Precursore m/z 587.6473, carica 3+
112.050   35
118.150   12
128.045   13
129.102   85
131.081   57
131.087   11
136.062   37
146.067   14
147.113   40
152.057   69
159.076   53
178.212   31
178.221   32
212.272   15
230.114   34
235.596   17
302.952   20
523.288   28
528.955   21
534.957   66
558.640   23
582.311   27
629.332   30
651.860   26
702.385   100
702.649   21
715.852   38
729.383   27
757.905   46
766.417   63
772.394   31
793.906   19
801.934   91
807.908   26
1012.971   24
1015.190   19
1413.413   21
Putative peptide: SAAQTEKGGRTQSQLAK
Assignment confidence: high
Modifications: none
Precursor mass error: +1.4 ppm
Bonds covered: 9 of 16
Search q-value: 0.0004
From protein: Glutaryl-CoA dehydrogenase, mitochondrial (GCDH, Q92947)
Location: 26-42
Residues whose order the peaks leave open: E6-K7, G8-Q14
Peak identities: y1-H2O at 129.102, a2 at 131.081, y1 at 147.113, b2 at 159.076, b3 at 230.114, y10++ at 523.288, y15+++ at 534.957, y16+++ at 558.640, y12++ at 651.860, y13++ at 702.385, b14++ at 715.852, y14-NH3++ at 757.905, y14++ at 766.417, b15++ at 772.394, y15++ at 801.934, b16++ at 807.908

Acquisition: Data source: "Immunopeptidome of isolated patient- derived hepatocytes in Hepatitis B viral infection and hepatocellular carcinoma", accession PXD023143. Sample species: Homo sapiens. Recorded for this sample: extract: HLA-I bound peptides (immunoprecipitation). Digestion protocol: none (no protease). Run on Orbitrap Fusion Lumos, fragmented with HCD.